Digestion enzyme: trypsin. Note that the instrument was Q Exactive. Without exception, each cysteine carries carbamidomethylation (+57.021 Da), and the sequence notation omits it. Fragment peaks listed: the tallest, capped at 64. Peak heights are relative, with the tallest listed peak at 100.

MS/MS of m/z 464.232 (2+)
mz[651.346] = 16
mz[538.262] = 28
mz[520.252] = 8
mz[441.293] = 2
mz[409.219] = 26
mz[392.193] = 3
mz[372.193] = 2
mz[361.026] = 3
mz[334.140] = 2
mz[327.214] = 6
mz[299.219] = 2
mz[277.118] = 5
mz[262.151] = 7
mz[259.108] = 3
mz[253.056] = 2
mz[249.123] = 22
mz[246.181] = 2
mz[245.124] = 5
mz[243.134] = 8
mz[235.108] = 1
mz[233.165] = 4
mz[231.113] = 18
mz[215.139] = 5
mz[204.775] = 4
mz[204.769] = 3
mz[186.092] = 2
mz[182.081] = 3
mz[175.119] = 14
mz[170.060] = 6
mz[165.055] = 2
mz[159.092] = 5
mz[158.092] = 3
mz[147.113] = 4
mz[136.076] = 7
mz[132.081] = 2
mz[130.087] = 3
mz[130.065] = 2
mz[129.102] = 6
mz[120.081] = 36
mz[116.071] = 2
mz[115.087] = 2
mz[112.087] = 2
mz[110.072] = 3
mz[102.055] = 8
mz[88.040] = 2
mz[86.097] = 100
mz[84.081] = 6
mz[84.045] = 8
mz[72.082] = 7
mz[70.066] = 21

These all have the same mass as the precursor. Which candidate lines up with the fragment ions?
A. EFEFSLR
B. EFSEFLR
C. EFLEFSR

Answer: C
Looking at matched b and y ions, we get 3 for A, 3 for B and 6 for C.

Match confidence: near certain, 99%
Peaks accounted for: Imm-L/I 86.097, Imm-F 120.081, y4 538.262, y3 409.219, a2 249.123, y5 651.346, y1 175.119, Imm-E-H2O 84.045, LE internal 243.134, a1 102.055, y4-H2O 520.252, y2 262.151, LE-CO internal 215.139, y2-NH3 245.124, b2 277.118, y1-NH3 158.092, b2-H2O 259.108, y3-NH3 392.193, b3-H2O 372.193, Imm-R-NH3 112.087, FS internal 235.108